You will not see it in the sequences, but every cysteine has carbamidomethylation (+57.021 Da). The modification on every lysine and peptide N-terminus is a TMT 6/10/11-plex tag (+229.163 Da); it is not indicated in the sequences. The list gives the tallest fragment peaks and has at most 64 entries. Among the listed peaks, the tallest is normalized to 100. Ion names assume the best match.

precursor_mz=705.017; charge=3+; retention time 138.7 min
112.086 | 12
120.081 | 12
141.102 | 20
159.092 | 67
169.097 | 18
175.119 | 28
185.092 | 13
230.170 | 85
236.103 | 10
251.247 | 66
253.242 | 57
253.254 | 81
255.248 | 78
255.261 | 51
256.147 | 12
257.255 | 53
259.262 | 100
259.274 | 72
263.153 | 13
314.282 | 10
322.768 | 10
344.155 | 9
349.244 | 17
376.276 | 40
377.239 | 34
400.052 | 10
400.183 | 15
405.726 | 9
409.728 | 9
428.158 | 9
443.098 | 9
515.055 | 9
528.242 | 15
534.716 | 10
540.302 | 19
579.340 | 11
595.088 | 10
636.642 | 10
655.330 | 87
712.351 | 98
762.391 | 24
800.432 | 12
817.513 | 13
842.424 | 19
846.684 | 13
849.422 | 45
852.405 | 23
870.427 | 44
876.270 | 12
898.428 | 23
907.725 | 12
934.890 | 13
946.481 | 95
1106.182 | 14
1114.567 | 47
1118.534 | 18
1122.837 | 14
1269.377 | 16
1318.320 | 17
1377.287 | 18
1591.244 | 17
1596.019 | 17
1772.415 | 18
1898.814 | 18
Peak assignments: 175.119: y1 +R, 762.391: y6, 849.422: y7 +S, 946.481: y8 +P, 1114.567: y10 +PA, 377.239: b1 +F, 540.302: b2 +Y, 655.330: b3 +N[+0.9840], 712.351: b4 +G, 898.428: b5 +W, 349.244: a1, 344.155: SQQ internal, 400.183: PSSQ internal, 528.242: PSSQQ internal, 112.086: immonium R-NH3, 120.081: immonium F, 159.092: immonium W, 230.170: whole tag
Proposed peptide: FYN[+0.9840]GWTPAPSSQQMIR
Estimated confidence: 99%
Close rivals: n/a
Modified residues: deamidation on N3 | Chemical formula: C93[13C]4H142N23[15N]O27S | Calculated monoisotopic mass: 2112.0302 Da | Share of listed intensity explained: 39% | Organism: Mytilus galloprovincialis | Neutral mass: 2112.029 Da | Residues the ladder does not order: P7-A8, S11-I15

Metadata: The sample comes from Mytilus galloprovincialis. Digestion was done with trypsin. Spectrometer: LTQ Orbitrap Elite.